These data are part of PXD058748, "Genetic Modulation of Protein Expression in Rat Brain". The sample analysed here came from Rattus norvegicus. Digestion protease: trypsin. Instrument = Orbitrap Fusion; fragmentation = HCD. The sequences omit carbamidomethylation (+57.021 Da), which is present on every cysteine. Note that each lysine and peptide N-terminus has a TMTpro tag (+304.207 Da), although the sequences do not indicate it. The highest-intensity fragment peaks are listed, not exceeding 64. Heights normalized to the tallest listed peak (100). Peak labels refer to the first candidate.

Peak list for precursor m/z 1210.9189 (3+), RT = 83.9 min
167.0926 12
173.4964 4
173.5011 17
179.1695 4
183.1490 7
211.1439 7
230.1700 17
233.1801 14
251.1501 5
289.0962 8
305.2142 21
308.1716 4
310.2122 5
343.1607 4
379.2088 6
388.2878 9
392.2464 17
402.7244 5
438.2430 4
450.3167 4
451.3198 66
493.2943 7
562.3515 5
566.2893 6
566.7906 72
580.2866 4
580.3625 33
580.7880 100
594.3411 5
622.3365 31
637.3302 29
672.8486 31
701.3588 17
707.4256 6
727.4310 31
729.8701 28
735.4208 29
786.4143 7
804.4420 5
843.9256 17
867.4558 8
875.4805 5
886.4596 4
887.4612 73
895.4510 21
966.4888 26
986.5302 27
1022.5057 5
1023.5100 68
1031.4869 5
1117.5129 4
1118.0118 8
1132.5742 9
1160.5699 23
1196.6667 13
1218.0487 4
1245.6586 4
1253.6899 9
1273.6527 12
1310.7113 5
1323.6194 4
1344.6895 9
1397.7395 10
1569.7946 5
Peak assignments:
451.3198 → y1 +K
580.3625 → y2 +E
727.4310 → y3 +F
887.4612 → y4 +C
986.5302 → y5 +V
1196.6667 → y7 +PL
1253.6899 → y8 +G
1310.7113 → y9 +G
1397.7395 → y10 +S
1569.7946 → y12 +GD
392.2464 → b1 +S
493.2943 → b2 +T
622.3365 → b3 +E
735.4208 → b4 +L
895.4510 → b5 +C
966.4888 → b6 +A
1023.5100 → b7 +G
1160.5699 → b8 +H
580.7880 → b8 2+
1273.6527 → b9 +L
637.3302 → b9 2+
1344.6895 → b10 +A
672.8486 → b10 2+
701.3588 → b11 2+ +G
729.8701 → b12 2+ +G
786.4143 → b13 2+ +I
843.9256 → b14 2+ +D
1031.4869 → b17 2+ +SCQ
1117.5129 → b19 2+ +GD
1218.0487 → b22 2+ +SGG
562.3515 → y2-H2O
594.3411 → a3
707.4256 → a4
867.4558 → a5
1132.5742 → a8
1245.6586 → a9
183.1490 → internal PL-CO
211.1439 → internal PL
251.1501 → internal HL
289.0962 → internal CQ
308.1716 → internal GHL
310.2122 → internal PLV
343.1607 → internal GGID
379.2088 → internal AGHL
305.2142 → intact tag
1118.0118 → b19 2+ iso1
Putative peptide: STELCAGHLAGGIDSCQGDSGGPLVCFEK
Assignment confidence: 0.99
Chemical formula: C140[13C]14H246N38[15N]4O52S3
Theoretical neutral mass: 3629.7409 Da
Bonds covered: 24 of 28
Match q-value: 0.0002
Source protein: Plasminogen (Plg, Q01177)
Residues: 743-771
Taxon: Rattus norvegicus